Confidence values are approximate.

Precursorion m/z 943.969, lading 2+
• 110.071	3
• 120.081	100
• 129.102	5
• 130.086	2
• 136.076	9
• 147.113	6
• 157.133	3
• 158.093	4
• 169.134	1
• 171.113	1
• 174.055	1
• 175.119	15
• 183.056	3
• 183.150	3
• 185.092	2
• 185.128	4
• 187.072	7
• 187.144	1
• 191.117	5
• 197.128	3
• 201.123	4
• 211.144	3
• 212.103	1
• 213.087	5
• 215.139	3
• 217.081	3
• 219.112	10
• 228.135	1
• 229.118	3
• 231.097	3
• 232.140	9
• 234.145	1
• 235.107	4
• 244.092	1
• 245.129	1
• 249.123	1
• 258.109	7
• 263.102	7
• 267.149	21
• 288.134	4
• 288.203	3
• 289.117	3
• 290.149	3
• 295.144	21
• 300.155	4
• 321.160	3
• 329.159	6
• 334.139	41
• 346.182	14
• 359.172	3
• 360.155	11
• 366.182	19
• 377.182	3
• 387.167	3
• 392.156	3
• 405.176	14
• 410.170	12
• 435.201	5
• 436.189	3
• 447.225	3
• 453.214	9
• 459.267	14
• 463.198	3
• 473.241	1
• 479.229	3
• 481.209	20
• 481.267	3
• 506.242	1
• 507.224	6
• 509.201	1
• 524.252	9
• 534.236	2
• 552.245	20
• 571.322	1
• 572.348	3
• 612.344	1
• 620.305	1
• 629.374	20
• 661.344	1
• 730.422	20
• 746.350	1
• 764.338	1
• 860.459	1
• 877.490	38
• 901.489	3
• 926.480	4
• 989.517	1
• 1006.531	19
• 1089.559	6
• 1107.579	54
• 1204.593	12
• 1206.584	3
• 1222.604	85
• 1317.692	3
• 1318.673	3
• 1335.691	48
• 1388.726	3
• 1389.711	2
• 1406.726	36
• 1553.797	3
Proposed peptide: ADFFAIDTEFTGLLNGR [99%]
Formula: C86H127N21O27
Intensity explained: 83%
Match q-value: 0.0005
Observed mass: 1885.923 Da
Fragment ions: 120.081 is imm. F, 1222.604 is y11+, 1107.579 is y10+, 1335.691 is y12+, 334.139 is b3+, 877.490 is y8+, 1406.726 is y13+, 295.144 is internal-FF, 267.149 is internal-FF-CO, 481.209 is b4+, 730.422 is y7+, 629.374 is y6+, 552.245 is b5+, 1006.531 is y9+, 366.182 is internal-FFA, 175.119 is y1+, 459.267 is y4+, 346.182 is y3+, 1204.593 is y11-H2O+, 410.170 is internal-DFF, 219.112 is internal-FA, 524.252 is a5+, 232.140 is y2+, 453.214 is a4+, 263.102 is internal-DF, 187.072 is b2+, 1089.559 is y10-H2O+, 329.159 is y3-NH3+, 213.087 is internal-TE-H2O, 191.117 is internal-FA-CO, 235.107 is internal-DF-CO, 158.093 is y1-NH3+, 185.128 is internal-AI, 201.123 is internal-ID-CO, 300.155 is internal-AID, 572.348 is y5+, 1388.726 is y13-H2O+, 157.133 is internal-AI-CO, 217.081 is internal-DT, 1553.797 is y14+, 447.225 is internal-FAID, 229.118 is internal-ID, 463.198 is b4-H2O+, 231.097 is internal-TE, 1318.673 is y12-NH3+, 534.236 is b5-H2O+, 1389.711 is y13-NH3+, 171.113 is internal-GL, 860.459 is y8-NH3+, 612.344 is y6-NH3+, 228.135 is internal-LN, 249.123 is internal-FT

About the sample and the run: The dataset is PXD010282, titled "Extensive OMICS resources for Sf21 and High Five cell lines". Species in the dataset: Spodoptera frugiperda and Trichoplusia ni. Sample conditions: strain: Sf21; material: cells; extract: tryptic peptides, high pH reversed-phase prefractionated; method: MaxQuant Andromeda peak list, HCD FTMS. Digestion: trypsin. Note that fragments of known charge are reported as if singly charged.